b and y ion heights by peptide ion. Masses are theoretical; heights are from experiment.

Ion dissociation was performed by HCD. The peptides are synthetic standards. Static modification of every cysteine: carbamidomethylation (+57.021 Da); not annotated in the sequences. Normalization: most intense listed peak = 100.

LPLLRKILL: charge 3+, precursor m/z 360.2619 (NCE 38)
132.10 62 y1
211.14 49 b2
245.19 28 y2
361.26 33 b6(2+)
417.80 9 b7(2+)
434.82 6 y7(2+)
642.47 41 y5
721.51 36 b6
755.55 100 y6
834.59 10 b7
868.63 73 y7

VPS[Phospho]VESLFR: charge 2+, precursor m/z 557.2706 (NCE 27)
175.12 2 y1
197.13 6 b2
322.19 2 y2
364.13 2 b3
435.27 2 y3
507.74 100 y8(2+)
522.30 6 y4
592.24 2 b5
651.35 9 y5
750.41 5 y6
917.41 8 y7
1014.47 2 y8

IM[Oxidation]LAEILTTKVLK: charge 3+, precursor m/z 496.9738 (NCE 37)
147.11 31 y1
260.20 27 y2
261.13 89 b2
294.71 1 y5(2+)
345.23 6 y6(2+)
359.27 26 y3
374.21 27 b3
401.77 7 y7(2+)
445.25 25 b4
458.32 5 y8(2+)
487.36 25 y4
522.84 2 y9(2+)
558.36 5 y10(2+)
574.29 48 b5
588.41 36 y5
687.37 13 b6
689.46 100 y6
802.54 55 y7
915.62 17 y8
1044.67 16 y9
1115.70 15 y10

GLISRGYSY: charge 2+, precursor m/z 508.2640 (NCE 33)
171.11 17 b2
182.08 43 y1
269.11 26 y2
284.20 2 b3
423.21 3 y7(2+)
527.33 5 b5
584.35 5 b6
645.30 7 y5
732.33 99 y6
747.41 22 b7
834.45 20 b8
845.42 100 y7

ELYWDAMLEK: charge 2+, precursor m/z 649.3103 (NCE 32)
147.11 14 y1
243.13 59 b2
276.16 23 y2
389.24 32 y3
406.20 6 b3
446.72 3 y7(2+)
520.28 19 y4
528.25 5 y8(2+)
591.32 43 y5
706.34 100 y6
892.42 82 y7
909.38 3 b7
1055.49 44 y8
1168.57 1 y9

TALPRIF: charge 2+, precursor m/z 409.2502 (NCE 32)
166.09 3 y1
173.09 39 b2
266.67 5 y4(2+)
286.18 1 b3
435.27 3 y3
532.32 100 y4
645.41 41 y5
716.45 15 y6

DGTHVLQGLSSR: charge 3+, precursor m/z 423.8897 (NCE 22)
173.06 3 b2
175.10 4 y3(2+)
175.12 3 y1
231.64 7 y4(2+)
255.62 1 b5(2+)
260.15 2 y5(2+)
262.15 9 y2
312.16 7 b6(2+)
324.18 4 y6(2+)
349.18 100 y3
376.19 15 b7(2+)
404.70 12 b8(2+)
411.16 5 b4
461.24 2 b9(2+)
462.27 16 y4
498.78 1 y9(2+)
504.76 1 b10(2+)
510.23 17 b5
519.29 92 y5
549.31 5 y10(2+)
577.82 3 y11(2+)
623.31 29 b6
647.35 8 y6
751.37 5 b7
808.39 27 b8